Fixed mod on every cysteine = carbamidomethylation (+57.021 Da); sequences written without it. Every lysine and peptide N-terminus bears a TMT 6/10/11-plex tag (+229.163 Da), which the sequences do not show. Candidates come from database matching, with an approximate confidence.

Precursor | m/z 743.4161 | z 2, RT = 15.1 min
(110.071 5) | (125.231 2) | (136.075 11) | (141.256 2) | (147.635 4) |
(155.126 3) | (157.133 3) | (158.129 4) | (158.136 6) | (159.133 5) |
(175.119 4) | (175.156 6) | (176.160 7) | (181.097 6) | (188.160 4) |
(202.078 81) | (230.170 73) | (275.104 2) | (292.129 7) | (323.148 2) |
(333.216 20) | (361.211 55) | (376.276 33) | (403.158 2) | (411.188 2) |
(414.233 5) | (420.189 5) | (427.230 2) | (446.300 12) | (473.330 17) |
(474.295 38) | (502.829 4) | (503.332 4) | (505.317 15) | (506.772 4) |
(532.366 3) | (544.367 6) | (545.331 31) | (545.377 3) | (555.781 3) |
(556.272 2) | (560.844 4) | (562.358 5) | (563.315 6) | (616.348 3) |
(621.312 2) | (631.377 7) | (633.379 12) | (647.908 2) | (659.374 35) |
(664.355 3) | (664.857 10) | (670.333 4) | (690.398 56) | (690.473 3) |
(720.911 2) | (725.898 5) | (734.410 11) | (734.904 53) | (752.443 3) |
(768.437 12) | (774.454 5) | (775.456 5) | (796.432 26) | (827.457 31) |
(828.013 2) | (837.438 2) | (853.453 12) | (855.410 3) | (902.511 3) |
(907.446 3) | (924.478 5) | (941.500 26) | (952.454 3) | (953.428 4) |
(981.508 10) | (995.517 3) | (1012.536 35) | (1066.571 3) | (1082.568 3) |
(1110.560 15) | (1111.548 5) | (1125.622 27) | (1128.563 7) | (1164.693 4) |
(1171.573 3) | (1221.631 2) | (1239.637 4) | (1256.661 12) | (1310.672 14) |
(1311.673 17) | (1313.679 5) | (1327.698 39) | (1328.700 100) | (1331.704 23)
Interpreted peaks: 376.276 y1 +K | 505.317 y2 +E | 633.379 y3 +Q | 690.398 y4 +G | 827.457 y5 +H | 414.233 y5++ | 941.500 y6 +N | 1012.536 y7 +A | 506.772 y7++ | 1125.622 y8 +I | 563.315 y8++ | 361.211 b1 +M | 474.295 b2 +I | 545.331 b3 +A | 659.374 b4 +N | 796.432 b5 +H | 853.453 b6 +G | 427.230 b6++ | 981.508 b7 +Q | 1110.560 b8 +E | 555.781 b8++ | 616.348 y3-NH3 | 924.478 y6-NH3 | 995.517 y7-NH3 | 333.216 a1 | 446.300 a2 | 631.377 a4 | 768.437 a5 | 734.410 precursor-H2O++ | 734.904 precursor-NH3++ | 323.148 internal ANH | 110.071 immonium H | 230.170 tag ion
Candidate: MIANHGQEK, probability 0.99
Formula: C58[13C]8H110N16[15N]2O18S
Error: +0.1 ppm

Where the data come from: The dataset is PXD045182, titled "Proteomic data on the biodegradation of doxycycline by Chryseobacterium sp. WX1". In terms of species, the sample is from Chryseobacterium sp. P567. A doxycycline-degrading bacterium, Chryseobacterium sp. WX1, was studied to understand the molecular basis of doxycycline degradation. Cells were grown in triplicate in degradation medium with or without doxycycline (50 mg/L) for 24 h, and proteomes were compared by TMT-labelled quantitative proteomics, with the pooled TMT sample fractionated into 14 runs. Recorded for this sample: strain: WX1; material: cells; time: 24 h; medium: doxycycline degradation medium. The protein sample was treated with trypsin for digestion. Fragmentation: HCD; instrument: Orbitrap Exploris 480.